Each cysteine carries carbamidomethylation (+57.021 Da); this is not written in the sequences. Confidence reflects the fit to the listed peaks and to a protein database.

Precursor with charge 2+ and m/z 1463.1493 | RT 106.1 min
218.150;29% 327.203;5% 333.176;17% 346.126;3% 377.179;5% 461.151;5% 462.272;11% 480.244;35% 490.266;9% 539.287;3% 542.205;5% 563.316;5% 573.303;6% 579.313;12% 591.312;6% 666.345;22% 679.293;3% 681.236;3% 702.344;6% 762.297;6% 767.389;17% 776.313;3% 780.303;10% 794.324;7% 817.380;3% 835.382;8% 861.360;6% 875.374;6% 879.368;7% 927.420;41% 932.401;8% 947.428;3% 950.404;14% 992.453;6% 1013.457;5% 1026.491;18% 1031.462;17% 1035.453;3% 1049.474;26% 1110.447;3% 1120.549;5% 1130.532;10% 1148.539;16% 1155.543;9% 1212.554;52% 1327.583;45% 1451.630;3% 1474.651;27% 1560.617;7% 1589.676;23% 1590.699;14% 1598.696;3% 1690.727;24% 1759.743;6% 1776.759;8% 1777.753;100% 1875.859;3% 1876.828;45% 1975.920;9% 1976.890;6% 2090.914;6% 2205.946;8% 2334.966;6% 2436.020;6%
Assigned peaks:
ion	m/z
y2 +AK	218.150
y3 +D	333.176
y4 +F	480.244
y5 +V	579.313
y6 +S	666.345
y7 +T	767.389
y8 +C	927.420
y9 +V	1026.491
y10 +E	1155.543
y11 +G	1212.554
y12 +N[Deamidated]	1327.583
y13 +F	1474.651
y14 +D	1589.676
y15 +T	1690.727
y16 +S	1777.753
y17 +V	1876.828
y19 +DV	2090.914
y20 +D	2205.946
y22 +TE	2436.020
b4	327.203
b5 +Y	490.266
b6 +T	591.312
b8 +ED	835.382
b9 +D	950.404
b10 +V	1049.474
b11 +V	1148.539
y16-H2O	1759.743
b6-H2O	573.303
b7-H2O	702.344
b9-H2O	932.401
b10-H2O	1031.462
b11-H2O	1130.532
a5	462.272
a6	563.316
a11	1120.549
internal TED	346.126
internal TEDD	461.151
Candidate peptides:
1. GVLGYTEDDVVSTDFN[Deamidated]GEVCTSVFDAK - high, 99%
Mass error: -2.4 ppm
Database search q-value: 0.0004
Protein match: Glyceraldehyde-3-phosphate dehydrogenase A (gapA, P0A9B4)
Neutral mass: 2924.284 Da

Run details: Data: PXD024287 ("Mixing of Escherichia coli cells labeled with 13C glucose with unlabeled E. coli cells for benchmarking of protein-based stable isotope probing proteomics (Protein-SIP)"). Species of origin: Escherichia coli. Sample conditions: strain: K-12; material: cell pellet; medium: M9 minimal medium with glucose. The peptides result from digestion with trypsin. These are HCD spectra acquired on Q Exactive Plus.